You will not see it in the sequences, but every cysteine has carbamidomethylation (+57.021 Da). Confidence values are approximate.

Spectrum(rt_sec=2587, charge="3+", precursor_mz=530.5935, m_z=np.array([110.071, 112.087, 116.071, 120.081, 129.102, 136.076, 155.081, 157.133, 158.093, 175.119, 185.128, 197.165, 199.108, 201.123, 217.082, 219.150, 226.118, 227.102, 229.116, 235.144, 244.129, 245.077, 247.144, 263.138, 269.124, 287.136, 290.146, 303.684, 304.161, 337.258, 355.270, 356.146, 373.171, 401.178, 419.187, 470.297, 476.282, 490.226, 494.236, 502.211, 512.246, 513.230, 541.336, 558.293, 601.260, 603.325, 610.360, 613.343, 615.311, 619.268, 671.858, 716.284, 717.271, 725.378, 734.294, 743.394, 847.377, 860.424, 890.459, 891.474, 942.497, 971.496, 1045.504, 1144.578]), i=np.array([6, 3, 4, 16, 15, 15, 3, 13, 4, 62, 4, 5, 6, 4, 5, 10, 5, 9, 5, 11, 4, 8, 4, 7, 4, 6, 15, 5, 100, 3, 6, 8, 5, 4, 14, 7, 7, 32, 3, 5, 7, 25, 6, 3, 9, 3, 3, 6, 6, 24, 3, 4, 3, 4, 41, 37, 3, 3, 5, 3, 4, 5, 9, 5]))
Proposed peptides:
  KIIDASDIDEAEDR (prob. 0.99)
Modified residues: none
Calculated mass: 1588.7580 Da
Precursor mass error: +0.4 ppm
Backbone bonds with an ion: 10 of 13
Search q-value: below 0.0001
Residues the ladder does not order: K1-I3, S6-D7
Interpreted peaks:
175.12 → y1
734.29 → y6
743.39 → b7
490.23 → y4
619.27 → y5
290.15 → y2
419.19 → y3
601.26 → y5-H2O
245.08 → internal DE
470.30 → b4
355.27 → b3
541.34 → b5
971.50 → b9
217.08 → internal DE-CO
725.38 → b7-H2O
158.09 → y1-NH3
716.28 → y6-H2O
401.18 → y3-H2O
112.09 → imm R-NH3
847.38 → y7
337.26 → b3-H2O
717.27 → y6-NH3
610.36 → b6-H2O
Looks chimeric with: AIYVVGQEQTAHFK, charge 3, m/z 530.95; its peaks: b2 185.13, y5 603.33, y7 860.42, y9 1045.50, y10 1144.58

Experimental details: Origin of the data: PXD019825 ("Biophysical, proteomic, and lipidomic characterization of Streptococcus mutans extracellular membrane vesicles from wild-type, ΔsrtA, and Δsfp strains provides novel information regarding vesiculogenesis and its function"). Species of origin: Streptococcus mutans serotype C. Experimental condition: material: cytoplasmic membrane; medium: Terleckyj defined medium; genotype: wild type. Digestion enzyme: trypsin. Acquisition was done on Q Exactive HF.